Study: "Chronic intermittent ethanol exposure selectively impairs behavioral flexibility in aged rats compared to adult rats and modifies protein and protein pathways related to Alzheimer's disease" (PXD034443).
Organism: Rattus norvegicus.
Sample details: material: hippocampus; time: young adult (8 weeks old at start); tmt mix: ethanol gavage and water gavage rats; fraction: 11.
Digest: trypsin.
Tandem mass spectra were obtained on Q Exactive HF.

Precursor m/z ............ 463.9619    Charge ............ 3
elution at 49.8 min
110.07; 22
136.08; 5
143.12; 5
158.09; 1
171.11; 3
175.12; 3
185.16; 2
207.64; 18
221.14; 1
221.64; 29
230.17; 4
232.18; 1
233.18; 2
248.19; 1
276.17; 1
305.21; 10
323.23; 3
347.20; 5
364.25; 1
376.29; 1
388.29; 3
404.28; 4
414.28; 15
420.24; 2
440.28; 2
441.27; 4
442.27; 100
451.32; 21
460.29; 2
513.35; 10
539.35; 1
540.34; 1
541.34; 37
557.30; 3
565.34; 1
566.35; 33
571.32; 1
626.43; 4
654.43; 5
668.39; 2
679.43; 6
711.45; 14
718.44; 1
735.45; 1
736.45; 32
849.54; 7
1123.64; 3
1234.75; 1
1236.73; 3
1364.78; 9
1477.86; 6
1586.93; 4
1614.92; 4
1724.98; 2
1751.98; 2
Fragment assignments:
451.32: y1 +K[TMTpro]
566.35: y2 +D
679.43: y3 +L
736.45: y4 +G
849.54: y5 +L
442.27: b1 +[TMTpro]-H
221.64: b1++
541.34: b2 +V
654.43: b3 +L
711.45: b4 +G
718.44: y4-H2O
414.28: a1
513.35: a2
626.43: a3
143.12: internal LG-CO
171.11: internal LG
110.07: H immonium
305.21: whole tag
Assignment: [TMTpro]-HVLGLDK[TMTpro]
P(correct): 0.99
Formula: C51[13C]14H110N12[15N]4O16
Calculated mass: 1388.8637 Da
Mass error: +0.1 ppm
Bonds covered: 6 of 6
Protein's organism: Rattus norvegicus
Residues the ladder does not order: none